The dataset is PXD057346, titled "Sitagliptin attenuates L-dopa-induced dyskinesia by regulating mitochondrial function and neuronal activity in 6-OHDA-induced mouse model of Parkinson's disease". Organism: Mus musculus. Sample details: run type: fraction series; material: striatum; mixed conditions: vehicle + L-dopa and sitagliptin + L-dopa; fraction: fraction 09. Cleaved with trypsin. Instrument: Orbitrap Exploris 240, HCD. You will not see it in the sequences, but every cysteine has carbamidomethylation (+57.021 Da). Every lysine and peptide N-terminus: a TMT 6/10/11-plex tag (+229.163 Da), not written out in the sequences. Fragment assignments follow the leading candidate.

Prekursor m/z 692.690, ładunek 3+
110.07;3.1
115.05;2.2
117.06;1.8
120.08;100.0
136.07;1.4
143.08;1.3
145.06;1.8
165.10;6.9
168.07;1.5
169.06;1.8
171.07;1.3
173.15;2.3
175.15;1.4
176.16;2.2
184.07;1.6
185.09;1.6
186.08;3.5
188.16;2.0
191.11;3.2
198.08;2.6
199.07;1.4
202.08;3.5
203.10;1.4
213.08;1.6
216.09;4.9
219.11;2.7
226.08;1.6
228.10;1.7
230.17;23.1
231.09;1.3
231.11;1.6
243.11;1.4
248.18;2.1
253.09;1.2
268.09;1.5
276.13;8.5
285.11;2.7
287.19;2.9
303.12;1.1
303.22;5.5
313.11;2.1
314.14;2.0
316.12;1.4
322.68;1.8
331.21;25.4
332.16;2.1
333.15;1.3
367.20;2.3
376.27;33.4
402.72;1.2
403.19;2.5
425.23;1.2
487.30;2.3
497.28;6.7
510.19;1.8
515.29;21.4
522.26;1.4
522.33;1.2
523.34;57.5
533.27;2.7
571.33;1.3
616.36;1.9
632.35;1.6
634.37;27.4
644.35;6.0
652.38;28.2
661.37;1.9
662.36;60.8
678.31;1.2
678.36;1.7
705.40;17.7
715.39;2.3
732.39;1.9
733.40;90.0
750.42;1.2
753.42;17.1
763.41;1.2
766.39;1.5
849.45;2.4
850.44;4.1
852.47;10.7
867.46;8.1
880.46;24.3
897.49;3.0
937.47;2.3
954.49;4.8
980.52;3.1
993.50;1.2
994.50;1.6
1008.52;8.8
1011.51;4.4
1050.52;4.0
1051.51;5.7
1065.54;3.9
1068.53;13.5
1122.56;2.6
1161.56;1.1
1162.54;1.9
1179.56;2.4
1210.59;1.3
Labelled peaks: int. GG 115.05; int. GS-CO 117.06; imm F 120.08; int. GS 145.06; int. SN-H2O 184.07; int. PS 185.09; int. QG 186.08; int. FA-CO 191.11; int. NT-H2O 198.08; int. SN 202.08; int. TE-CO 203.10; int. TE-H2O 213.08; int. NT 216.09; int. FA 219.11; tag ion 230.17; int. TE 231.09; int. QGG 243.11; int. FQ 276.13; int. SNT-H2O 285.11; int. SNT 303.12; a1 303.22; int. PSF-H2O 314.14; int. GGSN 316.12; b1 331.21; int. PSF 332.16; int. FQG 333.15; y1 376.27; int. PSFA 403.19; y5-H2O++ 425.23; a3 487.30; b3-H2O 497.28; b3 515.29; y2 523.34; y3-H2O 634.37; b4-H2O 644.35; y3 652.38; b4 662.36; int. PSFAFQ 678.31; a5 705.40; b5-H2O 715.39; b5 733.40; y4 753.42; y5-H2O 849.45; y5-NH3 850.44; a6 852.47; y5 867.46; b6 880.46; y6-NH3 937.47; y6 954.49; a7 980.52; y7-H2O 993.50; y7-NH3 994.50; b7 1008.52; y7 1011.51; y8-H2O 1050.52; y8-NH3 1051.51; b8 1065.54; y8 1068.53; b9 1122.56; y9-NH3 1179.56
Sequence: TPSFAFQGGSNTEFK (prob. 99%)
PTMs: only the fixed ones; Share of listed intensity explained: 90%; Bonds covered: 13 of 14; Organism: Mus musculus; Observed mass: 2075.048 Da; Order not fixed by the main ion series: P2-S3